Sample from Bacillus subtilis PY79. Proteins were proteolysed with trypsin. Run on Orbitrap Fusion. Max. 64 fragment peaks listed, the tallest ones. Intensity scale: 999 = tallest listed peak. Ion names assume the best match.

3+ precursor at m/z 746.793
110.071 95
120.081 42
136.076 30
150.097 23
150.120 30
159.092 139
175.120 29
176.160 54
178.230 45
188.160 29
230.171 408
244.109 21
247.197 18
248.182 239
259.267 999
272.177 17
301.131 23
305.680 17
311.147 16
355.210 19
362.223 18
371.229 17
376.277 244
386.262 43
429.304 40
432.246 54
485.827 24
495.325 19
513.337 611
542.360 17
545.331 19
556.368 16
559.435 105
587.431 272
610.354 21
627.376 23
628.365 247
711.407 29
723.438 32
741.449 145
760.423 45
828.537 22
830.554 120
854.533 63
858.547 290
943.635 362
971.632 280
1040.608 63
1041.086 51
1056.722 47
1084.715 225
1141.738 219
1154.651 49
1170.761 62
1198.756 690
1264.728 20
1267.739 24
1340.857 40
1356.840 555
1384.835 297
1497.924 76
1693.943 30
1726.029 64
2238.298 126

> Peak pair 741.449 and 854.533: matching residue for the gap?
Gap 113.084: leucine or isoleucine (L/I), residue mass 113.084.

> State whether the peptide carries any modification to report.
Yes, the following: a TMT 6/10/11-plex tag on the N-terminus, a TMT 6/10/11-plex tag on K1, deamidation on N12 and a TMT 6/10/11-plex tag on K14.

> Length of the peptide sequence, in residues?
It has 14 residues.

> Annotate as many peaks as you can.
ion	m/z
y1 +K(tmt)	376.277
y2 +H	513.337
y3 +N(deam)	628.365
y4 +I	741.449
y4++	371.229
y5 +I	854.533
y6 +W	1040.608
y8 +GG	1154.651
y9 +L	1267.739
b1 +(tmt)-K(tmt)	587.431
b3++ +PS	386.262
b4 +S	858.547
b5 +I	971.632
b6 +L	1084.715
b7 +G	1141.738
b8 +G	1198.756
b9 +W	1384.835
b10 +I	1497.924
b12 +IN(deam)	1726.029
y2-H2O	495.325
y3-H2O	610.354
y4-H2O	723.438
a1	559.435
a4	830.554
a5	943.635
a6	1056.722
a8	1170.761
a9	1356.840
int(GW)	244.109
int(GGW)	301.131
H immonium	110.071
W immonium	159.092
tag ion	230.171

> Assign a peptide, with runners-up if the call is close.
(tmt)-K(tmt)PSSILGGWIIN(deam)HK(tmt)
Certainty: 0.99
Next best: none

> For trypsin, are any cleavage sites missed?
It has none.

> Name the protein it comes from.
Spore coat protein E (cotE, P14016), residues 31 to 44.

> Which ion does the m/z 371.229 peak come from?
The ion y4++ gives the peak at m/z 371.229; it corresponds to the last 4 residues (INHK), charge 2+.